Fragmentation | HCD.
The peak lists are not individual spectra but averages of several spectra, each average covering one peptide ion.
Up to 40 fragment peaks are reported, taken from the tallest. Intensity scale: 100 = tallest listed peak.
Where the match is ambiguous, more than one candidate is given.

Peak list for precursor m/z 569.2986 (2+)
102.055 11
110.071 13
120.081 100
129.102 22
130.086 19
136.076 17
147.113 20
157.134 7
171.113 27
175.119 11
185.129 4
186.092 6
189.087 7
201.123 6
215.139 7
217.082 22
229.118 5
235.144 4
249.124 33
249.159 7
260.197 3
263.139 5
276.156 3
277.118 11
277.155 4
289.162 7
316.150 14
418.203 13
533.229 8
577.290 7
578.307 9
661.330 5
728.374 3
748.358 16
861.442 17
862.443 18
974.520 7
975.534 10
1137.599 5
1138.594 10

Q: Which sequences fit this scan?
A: YILSKDEGGR, 99%

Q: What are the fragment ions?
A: {"y8 13C": 862.443, "imm. Y": 136.076, "y8": 861.442, "y7": 748.358, "y4": 418.203, "imm. E": 102.055, "y1": 175.119, "y5": 533.229, "y9": 974.520, "y3": 289.162, "a2": 249.159, "y6": 661.330, "prec": 1137.599, "b2": 277.155}

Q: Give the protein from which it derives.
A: Elongation factor Tu 2 (tufB, P0CE48), residues 310 to 319 (shared; other genes: 1).

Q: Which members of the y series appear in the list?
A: y1, y3, y4, y5, y6, y7, y8 and y9.

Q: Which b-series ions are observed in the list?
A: b2.